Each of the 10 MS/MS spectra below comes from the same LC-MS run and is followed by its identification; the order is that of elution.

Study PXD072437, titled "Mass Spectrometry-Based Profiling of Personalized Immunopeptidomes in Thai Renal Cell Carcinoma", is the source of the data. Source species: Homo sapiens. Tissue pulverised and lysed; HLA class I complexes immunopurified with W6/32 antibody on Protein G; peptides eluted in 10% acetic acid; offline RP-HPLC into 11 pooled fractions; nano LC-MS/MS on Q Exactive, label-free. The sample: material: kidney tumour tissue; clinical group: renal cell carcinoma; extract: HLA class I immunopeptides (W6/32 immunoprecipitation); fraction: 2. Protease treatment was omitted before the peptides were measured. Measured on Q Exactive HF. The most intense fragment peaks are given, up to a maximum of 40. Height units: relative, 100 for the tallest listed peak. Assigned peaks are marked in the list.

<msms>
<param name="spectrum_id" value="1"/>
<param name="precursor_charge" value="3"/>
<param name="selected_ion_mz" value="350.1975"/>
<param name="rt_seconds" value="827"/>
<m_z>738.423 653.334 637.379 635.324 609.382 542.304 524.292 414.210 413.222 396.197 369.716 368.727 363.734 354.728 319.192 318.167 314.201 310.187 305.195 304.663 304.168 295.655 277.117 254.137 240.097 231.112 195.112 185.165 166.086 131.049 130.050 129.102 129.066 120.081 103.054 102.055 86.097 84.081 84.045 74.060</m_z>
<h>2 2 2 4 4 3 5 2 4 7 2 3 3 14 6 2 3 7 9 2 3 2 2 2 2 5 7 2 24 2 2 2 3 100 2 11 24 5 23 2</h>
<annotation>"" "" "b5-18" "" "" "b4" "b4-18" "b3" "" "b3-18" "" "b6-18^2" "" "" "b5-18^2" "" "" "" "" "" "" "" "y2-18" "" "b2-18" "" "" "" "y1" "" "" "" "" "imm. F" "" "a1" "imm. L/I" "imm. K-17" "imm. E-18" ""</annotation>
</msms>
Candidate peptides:
1. EQRKIVEF: 90%
Modified residues: none; Precursor error: -0.6 ppm; Intensity explained: 71%; From protein: Sodium/potassium-transporting ATPase subunit alpha-1 (ATP1A1, P05023); Order not shown by the fragments: E1-R3, I5-E7

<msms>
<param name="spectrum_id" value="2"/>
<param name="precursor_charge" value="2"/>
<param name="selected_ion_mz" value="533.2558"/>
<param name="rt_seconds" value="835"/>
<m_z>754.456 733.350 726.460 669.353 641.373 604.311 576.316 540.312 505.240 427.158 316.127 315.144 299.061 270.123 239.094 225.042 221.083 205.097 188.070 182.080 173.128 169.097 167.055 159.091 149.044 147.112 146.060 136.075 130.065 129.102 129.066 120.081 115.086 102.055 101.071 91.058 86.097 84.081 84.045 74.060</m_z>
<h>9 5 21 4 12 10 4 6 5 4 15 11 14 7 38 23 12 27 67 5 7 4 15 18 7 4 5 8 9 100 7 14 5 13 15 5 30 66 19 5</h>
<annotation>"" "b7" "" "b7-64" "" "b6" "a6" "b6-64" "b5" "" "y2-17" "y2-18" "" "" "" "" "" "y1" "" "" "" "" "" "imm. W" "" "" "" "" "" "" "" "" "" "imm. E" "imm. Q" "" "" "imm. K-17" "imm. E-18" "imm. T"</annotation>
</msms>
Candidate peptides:
1. KAM[+15.9949]TGVEQW: 90%
Modified residues: oxidation on M3; Precursor error: +0.9 ppm; Intensity explained: 34%; From protein: T-complex protein 1 subunit gamma (CCT3, P49368); Order not shown by the fragments: K1-G5

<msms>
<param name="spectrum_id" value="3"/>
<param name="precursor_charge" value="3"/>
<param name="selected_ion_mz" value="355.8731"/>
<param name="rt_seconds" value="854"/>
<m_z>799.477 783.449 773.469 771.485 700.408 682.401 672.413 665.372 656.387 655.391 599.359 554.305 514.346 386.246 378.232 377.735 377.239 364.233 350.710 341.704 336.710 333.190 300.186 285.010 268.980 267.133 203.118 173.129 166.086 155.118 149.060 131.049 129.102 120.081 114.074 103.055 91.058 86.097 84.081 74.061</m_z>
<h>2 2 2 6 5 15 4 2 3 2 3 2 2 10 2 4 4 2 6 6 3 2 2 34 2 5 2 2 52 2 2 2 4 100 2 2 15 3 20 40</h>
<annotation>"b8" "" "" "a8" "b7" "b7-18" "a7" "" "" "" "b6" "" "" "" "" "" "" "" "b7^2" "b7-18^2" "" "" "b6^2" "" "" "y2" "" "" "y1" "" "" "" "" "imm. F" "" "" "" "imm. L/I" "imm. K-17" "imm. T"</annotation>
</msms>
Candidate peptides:
1. KSRGIGTVTF: 90%
Modified residues: none; Precursor error: -0.3 ppm; Intensity explained: 71%; From protein: Heterogeneous nuclear ribonucleoprotein M (HNRNPM, P52272); Order not shown by the fragments: K1-G6

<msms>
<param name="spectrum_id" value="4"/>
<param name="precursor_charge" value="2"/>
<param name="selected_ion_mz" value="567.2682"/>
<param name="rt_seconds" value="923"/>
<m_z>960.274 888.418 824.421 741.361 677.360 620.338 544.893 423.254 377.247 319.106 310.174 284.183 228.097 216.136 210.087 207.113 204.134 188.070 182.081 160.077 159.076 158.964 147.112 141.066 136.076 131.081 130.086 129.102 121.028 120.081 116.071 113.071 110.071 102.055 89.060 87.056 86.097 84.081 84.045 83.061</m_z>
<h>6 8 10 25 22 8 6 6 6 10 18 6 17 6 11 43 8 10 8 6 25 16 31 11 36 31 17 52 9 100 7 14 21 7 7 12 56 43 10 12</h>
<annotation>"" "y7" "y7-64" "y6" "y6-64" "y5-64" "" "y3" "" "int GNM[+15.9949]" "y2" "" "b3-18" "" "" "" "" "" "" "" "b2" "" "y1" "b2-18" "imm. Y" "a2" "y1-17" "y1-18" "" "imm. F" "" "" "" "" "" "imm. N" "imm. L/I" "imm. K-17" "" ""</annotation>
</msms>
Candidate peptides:
1. ASSFGNM[+15.9949]IYK: 99%
Modified residues: oxidation on M7; Precursor error: -0.4 ppm; Intensity explained: 71%; From protein: Pantothenate kinase 3 (PANK3, Q9H999); Order not shown by the fragments: A1-S2, G5-M7

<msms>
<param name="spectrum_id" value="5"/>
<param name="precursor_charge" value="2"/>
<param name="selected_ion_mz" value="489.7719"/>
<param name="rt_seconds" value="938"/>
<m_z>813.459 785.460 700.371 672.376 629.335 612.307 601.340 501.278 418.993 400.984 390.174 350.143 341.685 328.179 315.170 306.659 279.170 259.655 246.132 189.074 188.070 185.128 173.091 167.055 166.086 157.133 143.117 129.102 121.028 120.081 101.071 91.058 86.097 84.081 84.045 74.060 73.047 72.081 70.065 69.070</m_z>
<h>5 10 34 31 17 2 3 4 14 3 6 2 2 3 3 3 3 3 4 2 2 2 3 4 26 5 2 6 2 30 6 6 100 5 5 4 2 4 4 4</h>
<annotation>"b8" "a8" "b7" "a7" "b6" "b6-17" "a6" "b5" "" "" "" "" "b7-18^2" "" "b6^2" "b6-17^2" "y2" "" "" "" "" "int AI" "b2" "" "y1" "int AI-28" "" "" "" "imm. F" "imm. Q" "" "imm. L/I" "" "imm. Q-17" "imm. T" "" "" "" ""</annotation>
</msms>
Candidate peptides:
1. ATRTAQAIF: 99%
Modified residues: none; Precursor error: -0.2 ppm; Intensity explained: 79%; From protein: Integrin alpha-V (ITGAV, P06756); Order not shown by the fragments: A1-T2, R3-A5

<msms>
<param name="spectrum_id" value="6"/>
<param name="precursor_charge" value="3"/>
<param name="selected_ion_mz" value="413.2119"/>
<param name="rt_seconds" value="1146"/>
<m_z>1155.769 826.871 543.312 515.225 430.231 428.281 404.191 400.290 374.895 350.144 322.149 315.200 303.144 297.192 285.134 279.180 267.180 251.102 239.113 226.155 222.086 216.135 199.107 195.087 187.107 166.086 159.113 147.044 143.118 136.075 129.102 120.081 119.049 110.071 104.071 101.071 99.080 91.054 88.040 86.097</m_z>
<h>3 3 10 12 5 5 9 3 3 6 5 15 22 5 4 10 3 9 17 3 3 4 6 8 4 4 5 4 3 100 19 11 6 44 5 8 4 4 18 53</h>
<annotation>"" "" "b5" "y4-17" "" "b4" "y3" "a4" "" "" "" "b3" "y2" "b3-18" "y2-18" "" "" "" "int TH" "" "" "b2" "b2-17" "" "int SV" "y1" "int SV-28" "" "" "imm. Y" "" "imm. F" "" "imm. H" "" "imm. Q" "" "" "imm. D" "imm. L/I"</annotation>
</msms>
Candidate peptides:
1. KSVIDYQTHF: 99%
Modified residues: none; Precursor error: -0.0 ppm; Intensity explained: 77%; From protein: Transmembrane emp24 domain-containing protein 7 (TMED7, Q9Y3B3); Order not shown by the fragments: K1-S2, Y6-Q7

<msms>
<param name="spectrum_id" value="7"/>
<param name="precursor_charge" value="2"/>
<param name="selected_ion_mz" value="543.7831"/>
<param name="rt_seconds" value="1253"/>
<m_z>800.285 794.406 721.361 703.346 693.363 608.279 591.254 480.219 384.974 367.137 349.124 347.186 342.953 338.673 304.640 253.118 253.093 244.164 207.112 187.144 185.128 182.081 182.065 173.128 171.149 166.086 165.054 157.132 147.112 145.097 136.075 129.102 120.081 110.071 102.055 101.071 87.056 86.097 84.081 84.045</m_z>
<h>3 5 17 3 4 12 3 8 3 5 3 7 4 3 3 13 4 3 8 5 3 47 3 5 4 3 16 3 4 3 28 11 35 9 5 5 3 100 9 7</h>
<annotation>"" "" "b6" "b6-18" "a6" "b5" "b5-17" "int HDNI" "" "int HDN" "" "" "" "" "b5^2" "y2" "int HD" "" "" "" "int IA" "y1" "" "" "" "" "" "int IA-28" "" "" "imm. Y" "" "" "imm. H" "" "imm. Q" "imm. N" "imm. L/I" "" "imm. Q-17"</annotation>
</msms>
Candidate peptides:
1. LQHDNIIAY: 98%
Modified residues: none; Precursor error: +1.0 ppm; Intensity explained: 66%; From protein: Serine/threonine-protein kinase Nek9 (NEK9, Q8TD19); Order not shown by the fragments: L1-N5

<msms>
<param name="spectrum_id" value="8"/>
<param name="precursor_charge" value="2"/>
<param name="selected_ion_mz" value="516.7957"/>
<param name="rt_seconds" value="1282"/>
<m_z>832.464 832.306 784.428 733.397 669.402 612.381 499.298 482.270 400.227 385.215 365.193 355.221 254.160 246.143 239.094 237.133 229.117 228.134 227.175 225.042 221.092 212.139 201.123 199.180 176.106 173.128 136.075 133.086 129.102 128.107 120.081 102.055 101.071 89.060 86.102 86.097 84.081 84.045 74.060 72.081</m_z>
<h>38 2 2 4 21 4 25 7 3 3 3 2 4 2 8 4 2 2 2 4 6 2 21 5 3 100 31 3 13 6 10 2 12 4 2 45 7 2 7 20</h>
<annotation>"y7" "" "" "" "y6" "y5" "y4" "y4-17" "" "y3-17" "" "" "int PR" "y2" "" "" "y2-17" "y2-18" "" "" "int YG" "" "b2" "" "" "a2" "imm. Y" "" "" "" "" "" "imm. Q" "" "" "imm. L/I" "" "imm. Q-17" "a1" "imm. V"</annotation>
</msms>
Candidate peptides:
1. TVYGLPRQV: 99%
Modified residues: none; Precursor error: +0.5 ppm; Intensity explained: 79%; From protein: Calponin-1 (CNN1, P51911); Order not shown by the fragments: T1-V2, P6-R7, Q8-V9

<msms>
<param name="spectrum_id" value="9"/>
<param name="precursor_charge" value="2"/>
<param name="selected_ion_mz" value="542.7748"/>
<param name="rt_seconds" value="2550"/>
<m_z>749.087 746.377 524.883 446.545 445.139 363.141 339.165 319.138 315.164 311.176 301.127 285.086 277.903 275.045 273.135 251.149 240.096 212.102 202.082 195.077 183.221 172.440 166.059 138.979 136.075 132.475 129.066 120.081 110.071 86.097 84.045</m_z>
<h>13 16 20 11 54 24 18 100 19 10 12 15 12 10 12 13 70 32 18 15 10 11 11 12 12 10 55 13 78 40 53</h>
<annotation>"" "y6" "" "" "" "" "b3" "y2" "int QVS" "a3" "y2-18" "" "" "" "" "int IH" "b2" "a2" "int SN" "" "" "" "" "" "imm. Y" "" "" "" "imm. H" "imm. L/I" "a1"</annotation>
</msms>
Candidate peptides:
1. [-17.0265]-QQVSNLIHY: 90%
Modified residues: cyclisation to pyroglutamate on the N-terminus; Precursor error: +0.1 ppm; Intensity explained: 62%; From protein: Neutral cholesterol ester hydrolase 1 (NCEH1, Q6PIU2); Order not shown by the fragments: Q1-Q2, S4-I7, H8-Y9

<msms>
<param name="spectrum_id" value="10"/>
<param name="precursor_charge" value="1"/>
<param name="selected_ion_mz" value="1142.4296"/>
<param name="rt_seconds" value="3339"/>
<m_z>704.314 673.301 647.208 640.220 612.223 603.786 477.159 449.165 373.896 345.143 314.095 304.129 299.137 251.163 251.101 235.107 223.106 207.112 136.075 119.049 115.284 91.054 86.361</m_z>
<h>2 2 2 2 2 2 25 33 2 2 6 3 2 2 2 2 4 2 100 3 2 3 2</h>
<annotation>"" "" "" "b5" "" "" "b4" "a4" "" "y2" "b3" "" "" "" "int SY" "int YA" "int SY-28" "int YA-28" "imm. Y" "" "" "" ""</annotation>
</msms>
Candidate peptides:
1. [-17.0265]-QSDYYASYY: 98%
Modified residues: cyclisation to pyroglutamate on the N-terminus; Precursor error: -1.5 ppm; Intensity explained: 87%; From protein: Protein transport protein Sec16A (SEC16A, O15027); Order not shown by the fragments: Q1-D3, A6-S7